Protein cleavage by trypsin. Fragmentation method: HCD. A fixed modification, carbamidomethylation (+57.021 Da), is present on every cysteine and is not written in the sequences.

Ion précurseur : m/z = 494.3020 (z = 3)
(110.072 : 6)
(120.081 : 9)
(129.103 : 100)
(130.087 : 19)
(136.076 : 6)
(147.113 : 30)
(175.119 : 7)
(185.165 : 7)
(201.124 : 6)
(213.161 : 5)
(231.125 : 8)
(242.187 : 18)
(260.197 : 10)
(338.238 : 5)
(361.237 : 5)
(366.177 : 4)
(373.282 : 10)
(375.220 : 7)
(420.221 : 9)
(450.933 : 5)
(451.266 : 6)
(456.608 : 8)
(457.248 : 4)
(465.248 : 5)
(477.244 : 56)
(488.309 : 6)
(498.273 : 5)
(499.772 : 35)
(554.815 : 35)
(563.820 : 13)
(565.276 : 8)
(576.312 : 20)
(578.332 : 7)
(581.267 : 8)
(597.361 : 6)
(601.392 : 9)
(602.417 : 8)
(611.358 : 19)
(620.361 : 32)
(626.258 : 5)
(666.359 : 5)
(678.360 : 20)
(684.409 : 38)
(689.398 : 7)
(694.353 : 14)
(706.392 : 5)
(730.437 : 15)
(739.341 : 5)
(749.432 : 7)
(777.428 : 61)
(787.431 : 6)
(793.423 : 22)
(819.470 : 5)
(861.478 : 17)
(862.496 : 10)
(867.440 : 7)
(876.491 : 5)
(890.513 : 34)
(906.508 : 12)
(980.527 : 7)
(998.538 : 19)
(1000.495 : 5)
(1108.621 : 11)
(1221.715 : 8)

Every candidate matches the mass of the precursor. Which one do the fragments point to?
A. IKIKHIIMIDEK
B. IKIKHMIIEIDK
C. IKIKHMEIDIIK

The peptide is IKIKHMEIDIIK (C). Match counts for b and y ions: 8 for A, 10 for B and 17 for C.

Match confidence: very strong
Peak annotations:
* 147.113 = y1 +K
* 260.197 = y2 +I
* 373.282 = y3 +I
* 488.309 = y4 +D
* 601.392 = y5 +I
* 730.437 = y6 +E
* 861.478 = y7 +M
* 998.538 = y8 +H
* 499.772 = y8++
* 563.820 = y9++ +K
* 620.361 = y10++ +I
* 684.409 = y11++ +K
* 456.608 = y11+++
* 242.187 = b2 +IK
* 1108.621 = b9
* 554.815 = b9++
* 1221.715 = b10 +I
* 611.358 = b10++
* 129.103 = y1-H2O
* 130.087 = y1-NH3
* 980.527 = y8-H2O
* 602.417 = b5-H2O
* 862.496 = b7-H2O
* 110.072 = immonium H